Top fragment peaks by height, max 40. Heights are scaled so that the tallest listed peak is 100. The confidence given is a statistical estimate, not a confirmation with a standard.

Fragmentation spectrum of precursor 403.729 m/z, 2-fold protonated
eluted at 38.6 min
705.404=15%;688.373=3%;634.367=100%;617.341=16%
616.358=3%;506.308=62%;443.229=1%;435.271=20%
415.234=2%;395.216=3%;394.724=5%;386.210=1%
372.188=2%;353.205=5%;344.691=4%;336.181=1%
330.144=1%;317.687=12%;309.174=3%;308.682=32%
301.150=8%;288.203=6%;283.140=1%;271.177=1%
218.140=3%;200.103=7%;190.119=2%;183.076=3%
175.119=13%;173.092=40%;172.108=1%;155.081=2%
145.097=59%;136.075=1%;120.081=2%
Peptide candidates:
1) TAQAFIR: 0.99
PTMs: none; Chemical formula: C36H59N11O10; Theoretical neutral mass: 805.4446 Da; Intensity explained: 89%; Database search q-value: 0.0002; Protein's organism: Schizosaccharomyces pombe
Fragment assignments:
mz,ion
120.081,immonium F
145.097,a2+
155.081,b2-H2O+
172.108,int(AQ-CO)
173.092,b2+
175.119,y1+
200.103,int(AQ)
271.177,y2-NH3+
283.140,b3-H2O+
288.203,y2+
301.150,b3+
309.174,y5-NH3++
317.687,y5++
344.691,y6-NH3++
353.205,y6++
372.188,b4+
394.724,precursor-H2O++
395.216,precursor-NH3++
435.271,y3+
506.308,y4+
617.341,y5-NH3+
634.367,y5+
688.373,y6-NH3+
705.404,y6+

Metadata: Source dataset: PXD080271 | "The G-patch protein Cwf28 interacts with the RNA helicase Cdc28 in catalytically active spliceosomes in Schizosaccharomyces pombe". The sample under study is from Schizosaccharomyces pombe. Conditions of this sample: strain: h- cwf28-TAP::KanMX4; genotype: Cwf28 C-terminally TAP-tagged; material: tandem affinity purification eluate from cells; treatment: bait: Cwf28-TAP; medium: YE + 5S, 32 °C; extract: tandem affinity purification, tryptic digest. Digestion: trypsin. Mass spectrometer LTQ Orbitrap Elite, fragmentation HCD.